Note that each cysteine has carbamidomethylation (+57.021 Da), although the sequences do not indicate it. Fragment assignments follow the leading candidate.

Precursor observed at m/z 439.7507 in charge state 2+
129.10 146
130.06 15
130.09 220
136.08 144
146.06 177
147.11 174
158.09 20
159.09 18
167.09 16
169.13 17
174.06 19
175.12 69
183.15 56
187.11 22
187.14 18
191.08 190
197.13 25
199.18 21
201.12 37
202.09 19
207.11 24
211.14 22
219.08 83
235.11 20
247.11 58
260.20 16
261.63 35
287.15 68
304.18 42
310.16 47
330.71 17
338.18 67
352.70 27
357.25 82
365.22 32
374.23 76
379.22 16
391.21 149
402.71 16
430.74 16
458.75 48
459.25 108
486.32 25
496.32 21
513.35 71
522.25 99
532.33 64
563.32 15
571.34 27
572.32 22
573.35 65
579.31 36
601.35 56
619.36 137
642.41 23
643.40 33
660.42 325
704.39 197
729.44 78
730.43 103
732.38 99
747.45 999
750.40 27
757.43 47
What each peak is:
147.11 y1 +K
260.20 y2 +I
357.25 y3 +P
513.35 y4 +R
660.42 y5 +F
330.71 y5++
747.45 y6 +S
374.23 y6++
219.08 b2 +MS
522.25 b4 +FR
261.63 b4++
310.16 b5++ +P
732.38 b6 +I
129.10 y1-H2O
130.09 y1-NH3
496.32 y4-NH3
729.44 y6-H2O
730.43 y6-NH3
365.22 y6-H2O++
191.08 a2
704.39 a6
430.74 parent-H2O++
183.15 int(PI-CO)
207.11 int(SF-CO)
211.14 int(PI)
235.11 int(SF)
304.18 int(FR)
391.21 int(SFR)
Peptide candidates:
- MSFRPIK, 99%
Mods: none
Formula: C40H67N11O9S
Precursor error: +2.8 ppm
Cleavages seen: 6 of 6
Residues whose order the peaks leave open: none

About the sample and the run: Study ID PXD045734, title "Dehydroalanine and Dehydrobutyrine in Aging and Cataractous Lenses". Derived from Homo sapiens. The sample: material: lens fiber cells; extract: urea-insoluble fraction; lens region: inner nucleus. Digestion: trypsin. Instrument: Q Exactive; fragmentation: HCD.